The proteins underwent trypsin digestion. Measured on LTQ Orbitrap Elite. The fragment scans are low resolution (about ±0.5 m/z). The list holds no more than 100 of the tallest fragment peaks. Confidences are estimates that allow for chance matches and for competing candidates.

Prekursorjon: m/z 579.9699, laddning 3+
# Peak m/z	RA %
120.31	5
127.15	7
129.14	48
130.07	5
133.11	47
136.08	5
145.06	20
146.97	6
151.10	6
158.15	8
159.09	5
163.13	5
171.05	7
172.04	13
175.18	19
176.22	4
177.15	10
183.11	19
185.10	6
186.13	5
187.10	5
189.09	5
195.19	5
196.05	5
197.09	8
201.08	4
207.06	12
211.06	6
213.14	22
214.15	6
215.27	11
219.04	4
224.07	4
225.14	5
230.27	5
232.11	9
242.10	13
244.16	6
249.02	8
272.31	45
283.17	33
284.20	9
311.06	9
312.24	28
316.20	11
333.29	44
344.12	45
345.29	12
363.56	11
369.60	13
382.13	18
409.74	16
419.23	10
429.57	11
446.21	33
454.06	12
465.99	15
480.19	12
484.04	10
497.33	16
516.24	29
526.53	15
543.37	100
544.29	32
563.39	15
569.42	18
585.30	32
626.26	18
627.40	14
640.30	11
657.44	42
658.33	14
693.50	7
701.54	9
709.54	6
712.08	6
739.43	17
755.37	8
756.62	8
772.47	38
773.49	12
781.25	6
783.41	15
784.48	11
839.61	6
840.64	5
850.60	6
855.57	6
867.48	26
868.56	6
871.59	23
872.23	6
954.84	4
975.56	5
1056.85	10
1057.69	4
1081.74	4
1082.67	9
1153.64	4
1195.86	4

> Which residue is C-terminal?
That is arginine (R).

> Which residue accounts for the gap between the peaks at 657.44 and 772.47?
Observed difference: 115.03. Matching residue: aspartate (D). Residue mass: 115.03.

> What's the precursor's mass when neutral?
By the relation M = (m/z − 1.00728) × 3, M is 1736.888 Da.

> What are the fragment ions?
ion	m/z
y(1)-NH3+	158.15
y(1)+	175.18
b(2)-NH3+	225.14
y(2)+	232.11
b(2)+	242.10
y(5)++	272.31
y(3)-NH3+	316.20
y(3)+	333.29
y(4)+	446.21
b(9)++	484.04
y(5)+	543.37
y(5)+ iso1	544.29
b(5)+	585.30
y(6)+	657.44
y(6)+ iso1	658.33
b(7)+	739.43
y(7)-NH3+	755.37
y(7)+	772.47
y(7)+ iso1	773.49
b(8)+	867.48
b(8)+ iso1	868.56
y(8)+	871.59
y(11)+	1153.64

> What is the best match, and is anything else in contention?
  KLPDMPGQVDNPLTGR, probability 99%

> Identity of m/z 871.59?
At m/z 871.59 the ion is y(8)+, which denotes the last 8 residues (VDNPLTGR), charge 1+.

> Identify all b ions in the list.
b2, b5, b7, b8 and b9.